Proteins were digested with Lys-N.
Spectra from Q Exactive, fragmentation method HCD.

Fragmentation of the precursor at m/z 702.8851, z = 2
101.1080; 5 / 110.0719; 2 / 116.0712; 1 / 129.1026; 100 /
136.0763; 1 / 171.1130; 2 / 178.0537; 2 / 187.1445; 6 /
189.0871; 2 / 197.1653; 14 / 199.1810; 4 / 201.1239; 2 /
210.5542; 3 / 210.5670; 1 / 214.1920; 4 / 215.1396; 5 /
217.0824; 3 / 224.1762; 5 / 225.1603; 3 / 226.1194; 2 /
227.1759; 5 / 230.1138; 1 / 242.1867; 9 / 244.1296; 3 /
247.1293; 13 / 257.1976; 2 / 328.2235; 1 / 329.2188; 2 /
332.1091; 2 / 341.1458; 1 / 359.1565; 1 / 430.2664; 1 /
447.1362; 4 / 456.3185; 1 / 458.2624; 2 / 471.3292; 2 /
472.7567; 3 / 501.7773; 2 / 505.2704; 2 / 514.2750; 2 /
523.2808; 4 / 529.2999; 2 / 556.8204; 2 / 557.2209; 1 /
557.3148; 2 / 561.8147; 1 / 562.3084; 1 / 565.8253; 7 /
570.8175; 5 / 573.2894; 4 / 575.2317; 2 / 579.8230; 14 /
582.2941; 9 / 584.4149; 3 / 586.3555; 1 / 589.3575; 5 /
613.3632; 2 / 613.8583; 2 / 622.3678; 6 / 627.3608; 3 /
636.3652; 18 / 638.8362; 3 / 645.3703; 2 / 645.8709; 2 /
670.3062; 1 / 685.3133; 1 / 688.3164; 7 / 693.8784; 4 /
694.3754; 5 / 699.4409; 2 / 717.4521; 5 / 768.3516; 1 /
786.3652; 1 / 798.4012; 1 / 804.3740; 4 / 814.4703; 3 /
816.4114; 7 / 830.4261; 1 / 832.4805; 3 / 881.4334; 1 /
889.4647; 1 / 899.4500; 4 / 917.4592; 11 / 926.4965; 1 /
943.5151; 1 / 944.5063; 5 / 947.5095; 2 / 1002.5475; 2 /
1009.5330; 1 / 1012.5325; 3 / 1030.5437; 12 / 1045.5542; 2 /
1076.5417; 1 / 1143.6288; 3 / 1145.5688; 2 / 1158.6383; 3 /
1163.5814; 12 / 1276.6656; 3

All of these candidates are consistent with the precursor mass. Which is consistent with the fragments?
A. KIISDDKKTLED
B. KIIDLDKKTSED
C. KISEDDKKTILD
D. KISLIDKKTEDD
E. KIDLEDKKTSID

C, sequence KISEDDKKTILD. Per candidate, the matched b and y ions number 6 for A, 6 for B, 23 for C, 8 for D and 9 for E.

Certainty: confident, 99%
Assignments: y2 247.1293; y5 589.3575; y6 717.4521; y7 832.4805; y8 947.5095; y9 1076.5417; y10 1163.5814; y10^2+ 582.2941; y11 1276.6656; y11^2+ 638.8362; b2 242.1867; b3 329.2188; b4 458.2624; b5 573.2894; b6 688.3164; b7 816.4114; b8 944.5063; b8^2+ 472.7567; b9 1045.5542; b9^2+ 523.2808; b10 1158.6383; b10^2+ 579.8230; b11^2+ 636.3652; y6-H2O 699.4409; y7-H2O 814.4703; y10-H2O 1145.5688; b2-H2O 224.1762; b2-NH3 225.1603; b6-H2O 670.3062; b7-H2O 798.4012; b8-H2O 926.4965; b9-H2O^2+ 514.2750; b10-H2O^2+ 570.8175; b11-H2O^2+ 627.3608; a1 101.1080; a2 214.1920; a4 430.2664; precursor-H2O^2+ 693.8784; precursor-NH3^2+ 694.3754; int(TI-CO) 187.1445; int(SE-CO) 189.0871; int(IL-CO) 199.1810; int(IS) 201.1239; int(TI) 215.1396; int(SE) 217.0824; int(IL) 227.1759; int(DK) 244.1296; int(KK) 257.1976; int(TIL) 328.2235; int(SED) 332.1091; int(DDK) 359.1565; int(SEDD) 447.1362; int(KTIL) 456.3185; int(KKTI) 471.3292